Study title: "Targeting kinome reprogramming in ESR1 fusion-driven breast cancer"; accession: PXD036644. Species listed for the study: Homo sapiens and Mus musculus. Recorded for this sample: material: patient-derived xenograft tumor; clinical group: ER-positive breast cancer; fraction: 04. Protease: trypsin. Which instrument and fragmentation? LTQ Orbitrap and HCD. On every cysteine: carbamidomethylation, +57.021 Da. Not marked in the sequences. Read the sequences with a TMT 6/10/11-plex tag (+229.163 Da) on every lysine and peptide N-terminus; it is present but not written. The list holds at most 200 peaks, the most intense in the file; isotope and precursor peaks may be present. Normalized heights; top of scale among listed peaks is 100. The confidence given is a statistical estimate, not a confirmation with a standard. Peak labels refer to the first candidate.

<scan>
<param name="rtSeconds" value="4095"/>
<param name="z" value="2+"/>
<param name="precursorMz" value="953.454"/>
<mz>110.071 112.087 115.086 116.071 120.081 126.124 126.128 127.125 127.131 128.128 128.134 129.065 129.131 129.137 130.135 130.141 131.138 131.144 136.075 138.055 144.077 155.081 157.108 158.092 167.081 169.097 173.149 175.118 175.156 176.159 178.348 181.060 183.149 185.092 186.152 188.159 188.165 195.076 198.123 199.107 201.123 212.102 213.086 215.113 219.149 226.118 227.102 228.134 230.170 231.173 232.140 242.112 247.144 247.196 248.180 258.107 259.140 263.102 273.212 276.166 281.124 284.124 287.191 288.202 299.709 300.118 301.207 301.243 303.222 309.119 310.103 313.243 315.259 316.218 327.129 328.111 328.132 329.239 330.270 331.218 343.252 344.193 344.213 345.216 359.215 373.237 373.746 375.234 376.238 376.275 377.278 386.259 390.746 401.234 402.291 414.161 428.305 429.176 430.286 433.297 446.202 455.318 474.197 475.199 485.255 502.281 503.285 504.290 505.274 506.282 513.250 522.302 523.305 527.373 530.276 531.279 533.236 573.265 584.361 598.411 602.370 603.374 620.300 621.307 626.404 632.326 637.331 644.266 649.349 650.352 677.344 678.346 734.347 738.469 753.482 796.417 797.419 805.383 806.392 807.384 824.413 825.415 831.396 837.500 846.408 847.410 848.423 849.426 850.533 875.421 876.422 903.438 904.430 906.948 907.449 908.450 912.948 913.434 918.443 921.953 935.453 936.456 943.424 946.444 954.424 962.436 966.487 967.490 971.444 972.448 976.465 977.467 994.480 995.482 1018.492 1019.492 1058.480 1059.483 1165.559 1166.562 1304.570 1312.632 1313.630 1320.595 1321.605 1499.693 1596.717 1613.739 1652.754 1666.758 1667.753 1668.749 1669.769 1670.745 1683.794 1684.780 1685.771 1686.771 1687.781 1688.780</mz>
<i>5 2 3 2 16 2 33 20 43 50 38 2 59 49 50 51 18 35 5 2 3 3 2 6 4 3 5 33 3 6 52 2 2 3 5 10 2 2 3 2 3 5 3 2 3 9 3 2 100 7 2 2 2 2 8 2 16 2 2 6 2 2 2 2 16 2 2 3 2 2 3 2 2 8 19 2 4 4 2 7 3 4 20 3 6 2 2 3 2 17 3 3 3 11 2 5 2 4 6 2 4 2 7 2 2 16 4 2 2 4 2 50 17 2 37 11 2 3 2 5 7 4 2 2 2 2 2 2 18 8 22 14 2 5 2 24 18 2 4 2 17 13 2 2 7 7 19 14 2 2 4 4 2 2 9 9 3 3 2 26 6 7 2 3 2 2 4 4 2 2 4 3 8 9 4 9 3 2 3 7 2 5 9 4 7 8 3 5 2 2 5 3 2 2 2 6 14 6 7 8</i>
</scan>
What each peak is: imm. R-17 (112.087), imm. F (120.081), reporter ion (126.124), reporter ion (126.128), reporter ion (127.125), reporter ion (127.131), reporter ion (128.128), reporter ion (128.134), reporter ion (129.131), reporter ion (129.137), reporter ion (130.135), reporter ion (130.141), reporter ion (131.138), reporter ion (131.144), y1-18 (157.108), y1-17 (158.092), y1 (175.118), tag ion (230.170), tag ion M+1 (231.173), y2-17 (259.140), y2 (276.166), a1 (316.218), PND internal (327.129), PND internal M+1 (328.132), b1 (344.213), b1 M+1 (345.216), a2 (373.237), y3 (375.234), b2 (401.234), SPND internal (414.161), PNDF internal (474.197), PNDF internal M+1 (475.199), a3 (502.281), a3 M+1 (503.285), y4-18 (504.290), y4-17 (505.274), b3-17 (513.250), y4 (522.302), y4 M+1 (523.305), b3 (530.276), b3 M+1 (531.279), y9-17(2+) (533.236), PNDFV internal (573.265), y5-17 (620.300), y5 (637.331), a4 (649.349), a4 M+1 (650.352), b4 (677.344), b4 M+1 (678.346), y6-17 (734.347), a5 (796.417), a5 M+1 (797.419), b5-17 (807.384), b5 (824.413), b5 M+1 (825.415), y7-17 (831.396), y7 (848.423), y7 M+1 (849.426), b6-64 (907.449), b6-64 M+1 (908.450), y8 (935.453), y8 M+1 (936.456), b6 (971.444), b6 M+1 (972.448), b7-64 (994.480), b7-64 M+1 (995.482), y9-64 (1018.492), b7 (1058.480), b7 M+1 (1059.483), y10-64 (1165.559), y11-64 (1312.632), b10-64 (1320.595), b10-64 M+1 (1321.605)
Likeliest peptide: NGEFFM(ox)SPNDFVTR
Confidence: 99%
Next best: n/a
Molecular formula: C82[13C]4H125N20[15N]O26S
Calculated monoisotopic mass: 1904.8930 Da
Share of listed intensity explained: 68%
Cleavages seen: 12 of 13
From protein: Electrogenic aspartate/glutamate antiporter SLC25A13, mitochondrial (SLC25A13, Q9UJS0)
Residues: 30-43
Organism: Homo sapiens
Observed mass: 1904.893 Da
Stretches of unproven order: P8-N9